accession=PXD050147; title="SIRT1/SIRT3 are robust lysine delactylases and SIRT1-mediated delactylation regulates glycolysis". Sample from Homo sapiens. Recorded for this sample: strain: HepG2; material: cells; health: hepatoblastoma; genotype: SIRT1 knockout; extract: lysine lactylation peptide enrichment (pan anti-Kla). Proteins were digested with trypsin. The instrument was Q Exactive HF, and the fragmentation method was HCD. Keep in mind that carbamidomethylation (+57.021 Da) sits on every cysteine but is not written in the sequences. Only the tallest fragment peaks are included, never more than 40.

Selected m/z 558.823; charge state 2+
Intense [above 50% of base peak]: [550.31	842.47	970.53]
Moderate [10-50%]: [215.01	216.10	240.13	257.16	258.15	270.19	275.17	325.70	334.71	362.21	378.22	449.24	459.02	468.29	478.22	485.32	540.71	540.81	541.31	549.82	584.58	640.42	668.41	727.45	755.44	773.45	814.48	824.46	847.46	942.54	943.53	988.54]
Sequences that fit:
  RLPTK[Lactyl]SSQK (75%)
Precursor neutral mass: 1115.631 Da
Interpreted peaks: 550.31 -> prec-17(2+) | 970.53 -> b8 | 842.47 -> b7 | 258.15 -> y2-17 | 668.41 -> b5 | 270.19 -> b2 | 755.44 -> b6 | 814.48 -> a7 | 942.54 -> y8-18 | 640.42 -> a5 | 727.45 -> a6 | 325.70 -> b5-18(2+) | 334.71 -> b5(2+) | 362.21 -> y3 | 824.46 -> b7-18 | 468.29 -> b4 | 549.82 -> prec-18(2+) | 847.46 -> y7 | 449.24 -> y4 | 257.16 -> y2-18 | 378.22 -> b6(2+) | 275.17 -> y2 | 216.10 -> int(SQ)